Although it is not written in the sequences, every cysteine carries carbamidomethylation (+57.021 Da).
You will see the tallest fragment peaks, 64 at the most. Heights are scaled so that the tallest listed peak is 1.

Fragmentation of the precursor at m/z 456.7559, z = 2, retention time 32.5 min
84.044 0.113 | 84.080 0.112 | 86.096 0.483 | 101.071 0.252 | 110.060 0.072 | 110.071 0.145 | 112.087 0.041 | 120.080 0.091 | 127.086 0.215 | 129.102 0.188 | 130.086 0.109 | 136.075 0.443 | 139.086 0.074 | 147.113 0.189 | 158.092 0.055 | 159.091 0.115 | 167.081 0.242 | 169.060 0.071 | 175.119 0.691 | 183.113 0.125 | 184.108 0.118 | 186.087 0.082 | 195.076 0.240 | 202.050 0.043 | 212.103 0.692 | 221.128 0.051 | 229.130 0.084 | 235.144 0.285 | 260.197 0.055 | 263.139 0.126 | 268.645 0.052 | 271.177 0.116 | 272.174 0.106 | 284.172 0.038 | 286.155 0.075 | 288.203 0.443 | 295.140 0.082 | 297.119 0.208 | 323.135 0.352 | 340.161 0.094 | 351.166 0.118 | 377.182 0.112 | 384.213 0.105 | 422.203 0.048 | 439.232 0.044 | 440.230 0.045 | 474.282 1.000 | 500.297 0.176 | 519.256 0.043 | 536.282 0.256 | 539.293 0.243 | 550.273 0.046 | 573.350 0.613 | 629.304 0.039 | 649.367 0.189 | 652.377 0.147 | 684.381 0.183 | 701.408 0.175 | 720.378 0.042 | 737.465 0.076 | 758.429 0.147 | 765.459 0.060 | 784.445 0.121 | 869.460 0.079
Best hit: (+26)-QGQVWIR
Certainty: good, 85%
Other contenders: other, speculative, 15%
Modifications: an acetaldehyde adduct on the N-terminus
Calculated mass: 911.4977 Da
Share of listed intensity explained: 57%
Cleavages seen: 6 of 6
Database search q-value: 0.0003
Protein's organism: Prevotella intermedia
Neutral mass: 911.497 Da
Fragment annotation: 175.119 is y1, 288.203 is y2, 474.282 is y3, 573.350 is y4, 701.408 is y5, 758.429 is y6, 212.103 is b2, 340.161 is b3, 439.232 is b4, 158.092 is y1-NH3, 271.177 is y2-NH3, 684.381 is y5-NH3, 195.076 is b2-NH3, 323.135 is b3-NH3, 422.203 is b4-NH3, 720.378 is b6-H2O, 127.086 is a1, 184.108 is a2, 186.087 is internal-GQ, 286.155 is internal-VW, 84.044 is imm. Q-NH3, 86.096 is imm. L/I, 101.071 is imm. Q, 112.087 is imm. R-NH3, 159.091 is imm. W

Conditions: organism=Prevotella intermedia ATCC 25611 = DSM 20706. Sample details: strain: ATCC 25611; medium: brain-heart infusion and tryptic soy broth with hemin, vitamin K and cysteine; time: 24 h growth. The digesting enzyme was trypsin. Mass spectrometer: Orbitrap Fusion Lumos.